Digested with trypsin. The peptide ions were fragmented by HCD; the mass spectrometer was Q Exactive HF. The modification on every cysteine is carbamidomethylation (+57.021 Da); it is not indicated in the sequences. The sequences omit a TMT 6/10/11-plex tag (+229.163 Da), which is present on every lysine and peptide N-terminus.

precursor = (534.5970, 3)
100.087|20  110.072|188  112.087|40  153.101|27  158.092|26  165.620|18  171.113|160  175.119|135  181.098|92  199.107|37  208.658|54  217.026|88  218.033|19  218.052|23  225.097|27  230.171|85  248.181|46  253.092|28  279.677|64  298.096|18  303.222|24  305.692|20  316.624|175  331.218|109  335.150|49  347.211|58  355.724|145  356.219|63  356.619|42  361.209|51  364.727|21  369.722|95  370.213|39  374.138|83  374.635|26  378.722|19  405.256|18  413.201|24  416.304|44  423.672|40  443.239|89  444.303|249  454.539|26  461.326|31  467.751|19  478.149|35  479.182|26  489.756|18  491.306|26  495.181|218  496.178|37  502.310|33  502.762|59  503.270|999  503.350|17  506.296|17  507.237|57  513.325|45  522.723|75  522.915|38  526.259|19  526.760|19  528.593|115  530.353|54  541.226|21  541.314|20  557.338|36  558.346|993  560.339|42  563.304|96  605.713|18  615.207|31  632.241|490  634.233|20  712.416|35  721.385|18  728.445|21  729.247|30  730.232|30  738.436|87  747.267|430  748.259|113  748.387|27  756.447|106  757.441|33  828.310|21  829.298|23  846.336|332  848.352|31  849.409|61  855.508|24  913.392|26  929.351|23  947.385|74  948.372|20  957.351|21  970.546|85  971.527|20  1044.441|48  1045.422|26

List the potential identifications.
  TINPTVDHCCR	firm

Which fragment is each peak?
* 110.072 = immonium H
* 112.087 = immonium R-NH3
* 158.092 = y1-NH3
* 171.113 = int PT-CO
* 175.119 = y1
* 181.098 = int PT-H2O
* 199.107 = int PT
* 225.097 = int DH-CO
* 230.171 = tag ion
* 253.092 = int DH
* 298.096 = int HC
* 303.222 = a1
* 316.624 = y4++
* 331.218 = b1
* 335.150 = y2
* 374.138 = y5++
* 413.201 = int PTVD
* 416.304 = a2
* 423.672 = y6++
* 444.303 = b2
* 495.181 = y3
* 522.723 = y8++
* 528.593 = prec-H2O+++
* 530.353 = a3
* 541.314 = b3-NH3
* 558.346 = b3
* 632.241 = y4
* 738.436 = b5-H2O
* 747.267 = y5
* 756.447 = b5
* 846.336 = y6
* 855.508 = b6
* 947.385 = y7
* 970.546 = b7
* 1044.441 = y8

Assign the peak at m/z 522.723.
m/z 522.723 is identified as y8++, representing the last 8 residues (PTVDHCCR), charge 2+.

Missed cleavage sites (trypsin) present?
No.